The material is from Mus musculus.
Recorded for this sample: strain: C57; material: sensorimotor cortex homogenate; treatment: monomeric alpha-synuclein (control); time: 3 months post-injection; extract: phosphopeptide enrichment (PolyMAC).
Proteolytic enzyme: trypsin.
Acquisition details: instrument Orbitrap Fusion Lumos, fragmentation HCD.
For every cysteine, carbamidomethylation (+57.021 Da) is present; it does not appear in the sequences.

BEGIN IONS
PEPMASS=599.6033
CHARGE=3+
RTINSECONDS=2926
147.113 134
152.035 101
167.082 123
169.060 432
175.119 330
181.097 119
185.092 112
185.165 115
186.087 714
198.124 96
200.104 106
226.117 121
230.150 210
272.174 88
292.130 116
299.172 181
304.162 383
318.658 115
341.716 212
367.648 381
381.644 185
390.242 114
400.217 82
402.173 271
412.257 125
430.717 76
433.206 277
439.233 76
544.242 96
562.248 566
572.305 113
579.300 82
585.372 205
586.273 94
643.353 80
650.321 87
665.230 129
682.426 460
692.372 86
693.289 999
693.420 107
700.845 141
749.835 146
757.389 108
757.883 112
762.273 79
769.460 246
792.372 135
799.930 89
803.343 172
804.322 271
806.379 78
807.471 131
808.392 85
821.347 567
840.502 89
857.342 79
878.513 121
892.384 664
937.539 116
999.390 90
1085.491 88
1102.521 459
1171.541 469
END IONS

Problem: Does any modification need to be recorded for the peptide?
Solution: Yes. To report: phosphorylation on S3 and phosphorylation on S7.

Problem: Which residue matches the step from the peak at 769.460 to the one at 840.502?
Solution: The observed gap, 71.042, agrees with the residue mass of alanine (A), 71.037.

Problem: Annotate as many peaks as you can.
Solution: 175.12 is y1 | 272.17 is y2 | 585.37 is y5 | 682.43 is y6 | 341.72 is y6++ | 769.46 is y7 | 840.50 is y8 | 937.54 is y9 | 665.23 is b7-H3PO4 | 762.27 is b8-H3PO4 | 381.64 is b8-H3PO4++ | 803.34 is b16-NH3++

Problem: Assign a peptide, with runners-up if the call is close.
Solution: KGS[+79.9663]DGAS[+79.9663]PPASPSIIPR, very strong

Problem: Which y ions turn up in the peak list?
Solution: y1, y2, y5, y6, y7, y8 and y9.